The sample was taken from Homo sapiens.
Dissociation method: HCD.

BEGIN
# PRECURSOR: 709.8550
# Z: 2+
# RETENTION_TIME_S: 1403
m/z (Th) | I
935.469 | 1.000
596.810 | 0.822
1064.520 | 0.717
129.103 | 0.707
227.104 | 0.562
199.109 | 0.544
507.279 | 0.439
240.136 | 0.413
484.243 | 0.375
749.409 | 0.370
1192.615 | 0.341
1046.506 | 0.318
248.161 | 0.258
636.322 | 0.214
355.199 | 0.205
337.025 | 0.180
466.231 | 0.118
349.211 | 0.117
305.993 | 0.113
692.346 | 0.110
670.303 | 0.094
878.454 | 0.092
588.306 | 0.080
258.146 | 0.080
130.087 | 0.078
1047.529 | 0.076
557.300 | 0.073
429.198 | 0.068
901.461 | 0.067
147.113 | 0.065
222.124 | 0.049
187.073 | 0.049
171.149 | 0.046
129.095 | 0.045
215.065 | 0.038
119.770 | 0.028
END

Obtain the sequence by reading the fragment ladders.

Precursor m/z 709.8550 at 2+ works out to 1417.695 Da neutral mass.

y series read C-terminus first; origin at water plus a proton (19.018):
y1 147.113: +128.095 = K
y2 248.161: +101.048 = T
y3 349.211: +101.050 = T
y5 507.279: +158.068 = possibly A + S, or G + T (order not shown)
y6 636.322: +129.043 = E
y7 749.409: +113.087 = L/I
y8 878.454: +129.045 = E
y9 935.469: +57.015 = G
y10 1064.520: +129.051 = E
y11 1192.615: +128.095 = K
Spacing between the final y ion and MH+: 226.09 = possibly E + P (order not shown)

b series, reading in from the N-terminus, initial value a proton (1.007):
b2 227.104: +226.097 = possibly E + P (order not shown)
b3 355.199: +128.095 = K
b4 484.243: +129.044 = E
b ion 670.303: +186.060 = possibly W, or A + D, or E + G (order not shown)

Partial sequence: [gap 226.097]KEGELE[gap 158.068]TTK. Read L as L or I.

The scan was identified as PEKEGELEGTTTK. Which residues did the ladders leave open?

The gap of 226.097 is PE, calculated 226.095.
The gap of 158.068 is GT, calculated 158.069.
Whole peptide: calculated 1417.694 Da, measured 1417.695.

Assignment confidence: near certain
Annotated peaks:
147.113  y1 +K
248.161  y2 +T
349.211  y3 +T
507.279  y5 +GT
636.322  y6 +E
749.409  y7 +L
878.454  y8 +E
935.469  y9 +G
1064.520  y10 +E
1192.615  y11 +K
596.810  y11 2+
227.104  b2 +PE
355.199  b3 +K
484.243  b4 +E
670.303  b6 +GE
129.103  y1-H2O
130.087  y1-NH3
1046.506  y10-H2O
588.306  y11-NH3 2+
466.231  b4-H2O
199.109  a2
187.073  internal EG
240.136  internal EK-H2O
258.146  internal EK
429.198  internal EGEL